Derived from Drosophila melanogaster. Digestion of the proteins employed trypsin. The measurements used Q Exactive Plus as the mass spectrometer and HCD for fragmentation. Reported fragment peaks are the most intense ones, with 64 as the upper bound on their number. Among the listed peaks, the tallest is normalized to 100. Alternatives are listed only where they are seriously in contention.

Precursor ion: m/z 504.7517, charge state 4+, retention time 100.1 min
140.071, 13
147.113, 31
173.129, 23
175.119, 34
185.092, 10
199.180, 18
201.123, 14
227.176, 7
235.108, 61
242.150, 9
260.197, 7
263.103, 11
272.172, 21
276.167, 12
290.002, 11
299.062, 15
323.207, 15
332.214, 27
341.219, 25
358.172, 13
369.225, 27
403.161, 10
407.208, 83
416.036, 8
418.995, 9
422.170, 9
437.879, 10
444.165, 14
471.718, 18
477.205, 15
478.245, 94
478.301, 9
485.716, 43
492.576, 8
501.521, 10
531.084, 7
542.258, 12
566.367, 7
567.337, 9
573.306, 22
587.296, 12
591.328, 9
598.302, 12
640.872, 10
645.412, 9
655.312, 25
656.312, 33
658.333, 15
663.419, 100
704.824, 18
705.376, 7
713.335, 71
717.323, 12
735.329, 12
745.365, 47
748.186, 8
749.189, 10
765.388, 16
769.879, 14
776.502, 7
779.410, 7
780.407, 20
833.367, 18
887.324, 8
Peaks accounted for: y1 175.119, y2 276.167, y3 407.208, y4 478.245, y5 591.328, y6 705.376, b8 833.367, b9^2+ 485.716, b10^2+ 542.258, b12^2+ 656.312, b12^3+ 437.879, b13^2+ 713.335, b14^2+ 769.879, b9-17^2+ 477.205, b13-17^2+ 704.824, int SQAA 358.172
Best candidate: NSHHSQAAHILDNLAMTR
ID confidence: near certain
Monoisotopic mass: 2014.9755 Da | Explained intensity: 37% | Bond coverage: 9 of 17 | Protein: Nuclear pore complex protein Nup154 (Nup154, Q9V463) | Species: Drosophila melanogaster | Measured neutral mass: 2014.978 Da | Residues whose order the peaks leave open: N1-A8, L11-D12
Likely interfering peptide: ETFGSNVIPPKPPK, 3+, precursor 504.28. Ions: y1 147.113, y3 341.219, y5 566.367, y6 663.419, b7 735.329, y7 776.502